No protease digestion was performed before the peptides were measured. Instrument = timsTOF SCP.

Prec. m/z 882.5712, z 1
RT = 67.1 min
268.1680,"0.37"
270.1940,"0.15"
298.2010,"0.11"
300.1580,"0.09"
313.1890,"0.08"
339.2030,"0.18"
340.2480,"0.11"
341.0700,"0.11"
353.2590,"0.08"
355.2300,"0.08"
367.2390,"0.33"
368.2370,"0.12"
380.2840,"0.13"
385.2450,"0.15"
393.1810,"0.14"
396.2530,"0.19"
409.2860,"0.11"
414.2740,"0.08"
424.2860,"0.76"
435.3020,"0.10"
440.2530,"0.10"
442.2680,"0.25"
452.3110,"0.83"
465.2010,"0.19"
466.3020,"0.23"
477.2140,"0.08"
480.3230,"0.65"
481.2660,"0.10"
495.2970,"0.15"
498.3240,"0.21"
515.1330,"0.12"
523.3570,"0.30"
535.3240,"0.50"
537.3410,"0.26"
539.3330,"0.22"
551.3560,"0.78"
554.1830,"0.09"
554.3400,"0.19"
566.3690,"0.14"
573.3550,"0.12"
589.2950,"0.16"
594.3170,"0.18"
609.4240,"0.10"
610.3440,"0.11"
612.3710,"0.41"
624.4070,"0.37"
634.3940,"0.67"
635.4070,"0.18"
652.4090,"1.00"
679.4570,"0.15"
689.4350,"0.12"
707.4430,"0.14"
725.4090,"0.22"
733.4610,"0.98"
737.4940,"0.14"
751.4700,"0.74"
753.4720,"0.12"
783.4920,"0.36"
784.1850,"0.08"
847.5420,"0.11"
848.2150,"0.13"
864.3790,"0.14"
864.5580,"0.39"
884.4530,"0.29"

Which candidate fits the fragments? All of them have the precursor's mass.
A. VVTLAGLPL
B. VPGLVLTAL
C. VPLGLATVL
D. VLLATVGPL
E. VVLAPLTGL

It is C, VPLGLATVL.

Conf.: 0.99
Annotation: {"573.36": "y6", "783.49": "y8", "367.24": "b4", "480.32": "b5", "551.36": "b6", "652.41": "b7", "751.47": "b8", "385.25": "y4-H2O", "498.32": "y5-H2O", "634.39": "b7-H2O", "733.46": "b8-H2O", "523.36": "a6", "624.41": "a7", "864.56": "precursor-H2O", "268.17": "int PLG", "355.23": "int LGLA", "368.24": "b4 isotope", "635.41": "b7-H2O isotope"}